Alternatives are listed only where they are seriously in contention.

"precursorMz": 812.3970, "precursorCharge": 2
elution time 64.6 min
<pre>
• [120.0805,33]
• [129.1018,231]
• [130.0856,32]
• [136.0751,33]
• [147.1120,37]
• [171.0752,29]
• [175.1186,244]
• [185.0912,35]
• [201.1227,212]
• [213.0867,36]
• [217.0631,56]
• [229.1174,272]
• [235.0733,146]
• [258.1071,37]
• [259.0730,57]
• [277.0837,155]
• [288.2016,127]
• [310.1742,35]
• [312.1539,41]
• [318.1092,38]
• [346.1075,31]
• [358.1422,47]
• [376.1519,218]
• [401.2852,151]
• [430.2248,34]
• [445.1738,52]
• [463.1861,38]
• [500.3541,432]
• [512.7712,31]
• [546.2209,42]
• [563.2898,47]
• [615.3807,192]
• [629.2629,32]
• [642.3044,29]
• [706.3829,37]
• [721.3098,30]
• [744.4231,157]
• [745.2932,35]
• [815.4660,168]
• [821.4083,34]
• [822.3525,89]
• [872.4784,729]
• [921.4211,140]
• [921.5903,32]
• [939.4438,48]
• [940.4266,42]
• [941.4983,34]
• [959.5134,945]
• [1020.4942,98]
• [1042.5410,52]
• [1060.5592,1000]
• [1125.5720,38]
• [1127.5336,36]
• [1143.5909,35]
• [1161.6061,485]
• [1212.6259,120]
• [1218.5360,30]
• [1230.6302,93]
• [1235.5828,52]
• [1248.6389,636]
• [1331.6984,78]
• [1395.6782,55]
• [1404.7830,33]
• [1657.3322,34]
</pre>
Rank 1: VEM(ox)STTSGAEDVIIR - 99%
Mods: oxidation on M3 | Chemical formula: C66H114N18O27S | Theoretical neutral mass: 1622.7822 Da | Error: -1.7 ppm | Matched intensity: 80% | Organism: Mytilus edulis
Ions assigned: 1060.56: y10+; 959.51: y9+; 872.48: y8+; 1248.64: y12+; 1161.61: y11+; 500.35: y4+; 229.12: b2+; 175.12: y1+; 376.15: b3+; 201.12: a2+; 615.38: y5+; 815.47: y7+; 744.42: y6+; 277.08: internal EM(ox); 401.29: y3+; 235.07: internal M(ox)S; 288.20: y2+; 1230.63: y12-H2O+; 259.07: internal EM(ox)-H2O; 217.06: internal M(ox)S-H2O; 1395.68: y13+; 1042.54: y10-H2O+; 445.17: b4-H2O+; 358.14: b3-H2O+; 546.22: b5-H2O+; 312.15: b3-CH4SO+; 463.19: b4+; 258.11: internal GAE; 1143.59: y11-H2O+; 941.50: y9-H2O+

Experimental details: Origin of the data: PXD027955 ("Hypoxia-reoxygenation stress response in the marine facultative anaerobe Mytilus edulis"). The sample derives from Mytilus edulis. Digestion protease: trypsin. Acquisition instrument: Q Exactive.